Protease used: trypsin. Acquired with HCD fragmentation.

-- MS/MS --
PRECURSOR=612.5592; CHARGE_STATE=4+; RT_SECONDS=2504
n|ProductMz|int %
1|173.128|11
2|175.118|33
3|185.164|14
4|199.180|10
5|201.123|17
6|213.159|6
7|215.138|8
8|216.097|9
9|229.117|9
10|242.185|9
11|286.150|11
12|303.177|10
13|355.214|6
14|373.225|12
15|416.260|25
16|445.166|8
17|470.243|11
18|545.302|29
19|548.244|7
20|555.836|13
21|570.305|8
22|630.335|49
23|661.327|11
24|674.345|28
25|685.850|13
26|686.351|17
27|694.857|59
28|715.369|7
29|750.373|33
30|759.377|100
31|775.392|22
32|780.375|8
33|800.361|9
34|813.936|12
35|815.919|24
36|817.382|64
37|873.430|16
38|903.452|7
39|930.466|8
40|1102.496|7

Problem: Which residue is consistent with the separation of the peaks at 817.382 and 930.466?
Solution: gap=113.084; residue=leucine or isoleucine (L/I); residue mass=113.084

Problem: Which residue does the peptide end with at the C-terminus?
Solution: R, arginine.

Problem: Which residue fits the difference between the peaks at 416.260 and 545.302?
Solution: The peaks are 129.042 apart, matching glutamate (E) with residue mass 129.043.

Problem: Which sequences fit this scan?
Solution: KLMNTNDLEESRQLTEEIQR (prob. 99%)

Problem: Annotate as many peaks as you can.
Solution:
759.38  y12(2+)
817.38  b7
694.86  y11(2+)
630.34  y10(2+)
175.12  y1
750.37  y12-H2O(2+)
545.30  y4
674.35  y5
416.26  y3
815.92  y13(2+)
775.39  y6
201.12  int. DL-CO
686.35  y11-H2O(2+) 13C
873.43  y14(2+)
685.85  y11-H2O(2+)
373.23  b3
286.15  y2-NH3
470.24  b4-NH3
303.18  y2
216.10  int. NT
800.36  b7-NH3
242.19  b2
229.12  int. DL
570.31  b5-H2O
780.38  b13(2+)
445.17  int. NTND
930.47  b8
215.14  int. LT
355.21  b3-H2O

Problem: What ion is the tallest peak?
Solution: The annotation at m/z 759.377 is y12(2+), which stands for the last 12 residues (EESRQLTEEIQR), charge 2+.

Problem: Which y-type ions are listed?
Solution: y1, y2, y3, y4, y5, y6, y10, y11, y12, y13 and y14.

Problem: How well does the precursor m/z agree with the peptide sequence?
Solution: Calculated m/z: 612.5603; error: -1.8 ppm.

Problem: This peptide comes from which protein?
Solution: Legumain (LGMN, Q99538), residues 318 to 337.